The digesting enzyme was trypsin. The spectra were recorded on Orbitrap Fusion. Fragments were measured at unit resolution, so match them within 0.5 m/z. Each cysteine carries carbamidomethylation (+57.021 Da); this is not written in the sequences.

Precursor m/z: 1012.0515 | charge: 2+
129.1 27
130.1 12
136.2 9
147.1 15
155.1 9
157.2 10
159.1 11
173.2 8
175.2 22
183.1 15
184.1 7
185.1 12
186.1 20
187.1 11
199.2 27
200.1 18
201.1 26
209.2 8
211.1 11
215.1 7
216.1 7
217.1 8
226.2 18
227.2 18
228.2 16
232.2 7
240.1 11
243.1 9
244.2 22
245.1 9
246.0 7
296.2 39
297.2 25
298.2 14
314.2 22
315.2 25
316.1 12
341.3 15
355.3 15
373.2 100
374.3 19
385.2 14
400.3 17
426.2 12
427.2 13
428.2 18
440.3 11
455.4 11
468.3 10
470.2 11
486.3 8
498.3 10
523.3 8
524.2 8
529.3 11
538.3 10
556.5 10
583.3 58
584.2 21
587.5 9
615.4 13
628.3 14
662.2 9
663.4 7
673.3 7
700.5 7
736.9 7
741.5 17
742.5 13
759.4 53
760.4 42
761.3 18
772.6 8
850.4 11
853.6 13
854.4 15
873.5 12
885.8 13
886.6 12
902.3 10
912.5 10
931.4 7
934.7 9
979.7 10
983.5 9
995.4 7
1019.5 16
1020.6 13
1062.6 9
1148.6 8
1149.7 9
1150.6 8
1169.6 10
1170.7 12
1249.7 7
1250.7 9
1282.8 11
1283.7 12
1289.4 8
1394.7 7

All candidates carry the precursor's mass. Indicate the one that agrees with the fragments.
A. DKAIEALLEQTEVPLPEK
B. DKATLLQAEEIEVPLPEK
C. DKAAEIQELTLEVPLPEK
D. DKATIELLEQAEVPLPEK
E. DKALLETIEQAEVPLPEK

Choose A, DKAIEALLEQTEVPLPEK.

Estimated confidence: very high, 99%
Peak annotations: 373.2 -> y3 | 583.3 -> y5 | 129.1 -> y1-H2O | 315.2 -> b3 | 244.2 -> b2 | 584.2 -> y5 iso1 | 374.3 -> y3 iso1 | 226.2 -> b2-H2O | 428.2 -> b4 | 741.5 -> b7 | 400.3 -> a4 | 854.4 -> b8 | 147.1 -> y1 | 628.3 -> b6 | 529.3 -> a5 | 1282.8 -> y11 | 912.5 -> y8 | 1169.6 -> y10 | 468.3 -> y4-H2O | 983.5 -> b9 | 486.3 -> y4 | 216.1 -> a2